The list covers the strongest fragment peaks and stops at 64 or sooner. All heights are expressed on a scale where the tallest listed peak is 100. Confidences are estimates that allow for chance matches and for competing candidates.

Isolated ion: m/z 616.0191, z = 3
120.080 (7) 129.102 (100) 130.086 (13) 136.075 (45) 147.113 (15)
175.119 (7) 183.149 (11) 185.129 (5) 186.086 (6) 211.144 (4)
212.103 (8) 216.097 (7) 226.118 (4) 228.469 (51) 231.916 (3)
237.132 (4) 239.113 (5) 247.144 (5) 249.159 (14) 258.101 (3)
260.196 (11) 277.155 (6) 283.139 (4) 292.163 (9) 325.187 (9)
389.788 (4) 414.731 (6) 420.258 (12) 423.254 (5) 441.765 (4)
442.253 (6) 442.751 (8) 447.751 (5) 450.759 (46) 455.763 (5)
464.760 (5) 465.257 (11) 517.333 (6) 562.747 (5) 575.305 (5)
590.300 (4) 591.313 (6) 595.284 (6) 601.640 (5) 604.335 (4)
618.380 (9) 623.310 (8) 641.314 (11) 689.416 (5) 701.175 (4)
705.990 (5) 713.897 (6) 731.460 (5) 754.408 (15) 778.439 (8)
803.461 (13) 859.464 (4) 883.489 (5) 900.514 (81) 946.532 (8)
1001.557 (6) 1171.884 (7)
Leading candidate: KYKPLNTTPNATKEIK
ID confidence: 0.99
Modified residues: none
Molecular formula: C83H140N22O25
Monoisotopic mass: 1845.0360 Da
Matched intensity: 65%
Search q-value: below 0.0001
Observed mass: 1845.035 Da
Order not shown by the fragments: K1-Y2, P4-T7, K13-E14
Fragment assignments:
y(1)-H2O: 129.102
y(1)-NH3: 130.086
imm. Y: 136.075
y(1): 147.113
internal PL-CO: 183.149
internal NA: 186.086
internal PL: 211.144
internal PN: 212.103
internal NT: 216.097
y(2): 260.196
internal PNA: 283.139
b(2): 292.163
internal PLN: 325.187
b(7)-NH3++: 414.731
b(3): 420.258
y(8)++: 450.759
b(8)-H2O++: 464.760
b(8)-NH3++: 465.257
y(4): 517.333
y(5): 618.380
y(6): 689.416
y(13)++: 713.897
y(7): 803.461
y(8)-NH3: 883.489
y(8): 900.514
b(8): 946.532
y(9): 1001.557

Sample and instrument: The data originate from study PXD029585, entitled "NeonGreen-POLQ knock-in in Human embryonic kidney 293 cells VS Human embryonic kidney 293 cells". Species of origin: Homo sapiens. Conditions of this sample: strain: HEK-293T; material: nuclear extract; extract: mNeonGreen-Trap immunoprecipitation. Digestion protease: trypsin. Instrument used: Orbitrap Exploris 480. Fragmentation used: HCD.